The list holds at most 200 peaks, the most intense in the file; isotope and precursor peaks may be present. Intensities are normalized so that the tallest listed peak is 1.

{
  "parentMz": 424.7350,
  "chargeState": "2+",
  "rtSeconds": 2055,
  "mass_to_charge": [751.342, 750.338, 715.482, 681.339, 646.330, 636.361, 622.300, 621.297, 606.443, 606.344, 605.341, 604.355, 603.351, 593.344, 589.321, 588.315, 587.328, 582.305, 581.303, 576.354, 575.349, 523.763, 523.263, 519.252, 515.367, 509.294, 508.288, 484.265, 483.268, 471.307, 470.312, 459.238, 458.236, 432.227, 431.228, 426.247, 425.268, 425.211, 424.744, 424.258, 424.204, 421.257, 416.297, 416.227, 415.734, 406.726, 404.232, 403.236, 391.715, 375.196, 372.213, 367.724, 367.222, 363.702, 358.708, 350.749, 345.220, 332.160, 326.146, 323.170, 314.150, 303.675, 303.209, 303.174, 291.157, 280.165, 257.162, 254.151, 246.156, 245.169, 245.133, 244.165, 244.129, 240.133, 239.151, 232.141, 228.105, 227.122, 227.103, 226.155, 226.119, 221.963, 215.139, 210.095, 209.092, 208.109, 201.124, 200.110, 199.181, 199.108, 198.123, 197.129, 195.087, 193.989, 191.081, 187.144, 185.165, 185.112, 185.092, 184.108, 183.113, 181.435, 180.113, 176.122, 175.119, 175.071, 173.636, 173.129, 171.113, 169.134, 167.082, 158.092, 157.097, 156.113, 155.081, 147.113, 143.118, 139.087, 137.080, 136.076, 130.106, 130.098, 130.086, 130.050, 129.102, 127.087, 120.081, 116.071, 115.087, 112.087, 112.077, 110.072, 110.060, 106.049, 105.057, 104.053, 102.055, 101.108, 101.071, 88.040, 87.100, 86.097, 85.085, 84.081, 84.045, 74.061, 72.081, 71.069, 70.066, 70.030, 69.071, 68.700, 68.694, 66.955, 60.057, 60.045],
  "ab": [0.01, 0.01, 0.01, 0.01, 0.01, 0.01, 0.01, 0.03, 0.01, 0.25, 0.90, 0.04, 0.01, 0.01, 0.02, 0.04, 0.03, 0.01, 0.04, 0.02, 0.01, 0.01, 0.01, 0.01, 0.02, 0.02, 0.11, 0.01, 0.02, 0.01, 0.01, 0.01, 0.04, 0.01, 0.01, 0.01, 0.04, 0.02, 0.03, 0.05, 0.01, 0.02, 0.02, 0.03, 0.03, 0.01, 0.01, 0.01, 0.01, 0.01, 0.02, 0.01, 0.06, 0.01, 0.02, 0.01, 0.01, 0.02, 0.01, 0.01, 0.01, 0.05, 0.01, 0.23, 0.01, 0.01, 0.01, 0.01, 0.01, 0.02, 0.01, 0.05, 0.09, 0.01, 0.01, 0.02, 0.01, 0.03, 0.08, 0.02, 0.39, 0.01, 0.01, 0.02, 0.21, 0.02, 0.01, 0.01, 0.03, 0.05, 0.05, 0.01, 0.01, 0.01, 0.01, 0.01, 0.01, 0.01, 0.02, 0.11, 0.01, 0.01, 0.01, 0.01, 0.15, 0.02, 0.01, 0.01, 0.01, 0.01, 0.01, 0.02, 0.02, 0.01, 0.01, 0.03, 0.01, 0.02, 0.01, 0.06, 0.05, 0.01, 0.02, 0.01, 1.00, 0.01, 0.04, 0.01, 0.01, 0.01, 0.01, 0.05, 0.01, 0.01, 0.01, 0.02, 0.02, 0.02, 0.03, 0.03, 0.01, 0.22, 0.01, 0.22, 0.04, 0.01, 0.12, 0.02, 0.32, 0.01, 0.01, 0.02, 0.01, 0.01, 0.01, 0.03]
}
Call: DKPSFVR 0.80
Precursor neutral mass: 847.455 Da
Identified fragments:
| m/z | ion |
|---|---|
| 175.119 | y1 |
| 421.257 | y3 |
| 508.288 | y4 |
| 605.341 | y5 |
| 303.174 | y5^2+ |
| 367.222 | y6^2+ |
| 244.129 | b2 |
| 158.092 | y1-17 |
| 257.162 | y2-17 |
| 404.232 | y3-17 |
| 587.328 | y5-18 |
| 588.315 | y5-17 |
| 358.708 | y6-17^2+ |
| 226.119 | b2-18 |
| 227.103 | b2-17 |
| 323.170 | b3-18 |
| 88.040 | a1 |
| 415.734 | precursor-18^2+ |
| 157.097 | int. PS-28 |
| 167.082 | int. PS-18 |
| 185.092 | int. PS |
| 226.155 | int. KP |
| 314.150 | int. PSF-18 |
| 332.160 | int. PSF |
| 431.228 | int. PSFV |
| 60.045 | imm(S) |
| 70.066 | imm(P) |
| 72.081 | imm(V) |
| 84.081 | imm(K-17) |
| 101.108 | imm(K) |
| 112.087 | imm(R-17) |
| 120.081 | imm(F) |
| 71.069 | imm(P) isotope |
| 85.085 | imm(K-17) isotope |
| 176.122 | y1 isotope |
| 227.122 | b2-18 isotope |
| 228.105 | b2-17 isotope |
| 245.133 | b2 isotope |
| 303.675 | y5^2+ isotope |
| 367.724 | y6^2+ isotope |
| 509.294 | y4 isotope |
| 589.321 | y5-17 isotope |
| 606.344 | y5 isotope |

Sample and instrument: The study covers Homo sapiens and Mus musculus. The digest was prepared with trypsin. Run on Q Exactive.